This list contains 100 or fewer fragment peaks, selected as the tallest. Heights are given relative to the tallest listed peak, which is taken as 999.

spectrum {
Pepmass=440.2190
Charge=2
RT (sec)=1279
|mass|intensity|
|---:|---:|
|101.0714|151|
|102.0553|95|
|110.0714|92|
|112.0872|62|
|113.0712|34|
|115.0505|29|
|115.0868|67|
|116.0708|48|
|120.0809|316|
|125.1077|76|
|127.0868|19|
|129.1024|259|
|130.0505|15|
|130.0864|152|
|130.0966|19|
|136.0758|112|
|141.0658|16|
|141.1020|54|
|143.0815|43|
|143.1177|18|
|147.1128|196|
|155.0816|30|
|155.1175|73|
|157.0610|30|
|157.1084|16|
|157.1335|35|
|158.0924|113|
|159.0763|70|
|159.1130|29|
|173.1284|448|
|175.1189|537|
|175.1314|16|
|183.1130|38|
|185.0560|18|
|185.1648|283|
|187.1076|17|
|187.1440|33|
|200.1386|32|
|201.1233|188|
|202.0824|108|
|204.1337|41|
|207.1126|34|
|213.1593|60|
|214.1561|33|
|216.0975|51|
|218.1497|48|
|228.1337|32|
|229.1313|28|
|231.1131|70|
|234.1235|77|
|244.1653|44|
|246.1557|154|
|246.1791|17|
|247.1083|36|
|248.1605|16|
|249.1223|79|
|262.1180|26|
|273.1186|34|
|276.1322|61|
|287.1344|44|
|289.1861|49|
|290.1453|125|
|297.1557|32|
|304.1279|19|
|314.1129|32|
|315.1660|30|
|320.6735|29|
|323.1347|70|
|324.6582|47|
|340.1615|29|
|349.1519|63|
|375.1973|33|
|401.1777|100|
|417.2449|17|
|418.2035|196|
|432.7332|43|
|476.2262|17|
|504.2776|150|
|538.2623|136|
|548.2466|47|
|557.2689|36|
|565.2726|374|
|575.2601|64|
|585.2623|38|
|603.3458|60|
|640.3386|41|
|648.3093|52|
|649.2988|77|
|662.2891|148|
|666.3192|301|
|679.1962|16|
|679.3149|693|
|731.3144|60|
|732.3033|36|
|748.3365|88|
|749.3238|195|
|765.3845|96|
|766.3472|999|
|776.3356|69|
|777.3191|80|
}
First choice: LSNFQDR (prob. 0.99)
PTMs: none; Elemental formula: C37H58N12O13; Monoisotopic mass: 878.4246 Da; Precursor mass error: -1.3 ppm; Share of listed intensity explained: 54%; Backbone bonds with an ion: 6 of 6; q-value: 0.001; Source protein: Uncharacterized protein (D9Q98_001809, A0A9D4Z053); Protein positions: 10-16; Taxon: Chlorella vulgaris; Precursor neutral mass: 878.423 Da
Fragment matches: 101.07: Q immonium, 112.09: R-NH3 immonium, 120.08: F immonium, 157.11: y_1-H2O+, 158.09: y_1-NH3+, 173.13: a_2+, 175.12: y_1+, 183.11: b_2-H2O+, 201.12: b_2+, 202.08: SN internal, 234.12: NF-CO internal, 262.12: NF internal, 273.12: y_2-NH3+, 276.13: FQ internal, 290.15: y_2+, 297.16: b_3-H2O+, 315.17: b_3+, 340.16: y_5++, 349.15: SNF internal, 401.18: y_3-NH3+, 418.20: y_3+, 548.25: y_4-NH3+, 565.27: y_4+, 662.29: y_5-NH3+, 679.31: y_5+, 748.34: y_6-H2O+, 749.32: y_6-NH3+, 766.35: y_6+

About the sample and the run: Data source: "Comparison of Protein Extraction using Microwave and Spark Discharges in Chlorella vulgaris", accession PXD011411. The sample analysed here came from Chlorella vulgaris. Pellets bead-homogenised in TRIS/NaCl/TCEP buffer with CHAPS rinse; acetone precipitation, TCEP reduction, iodoacetamide alkylation, trypsin digestion, C18 stage-tip desalting; nano-LC reversed-phase C18 245 min gradient on Q Exactive, DDA Top10 HCD, label-free. Enzyme: trypsin. These are HCD spectra acquired on Q Exactive.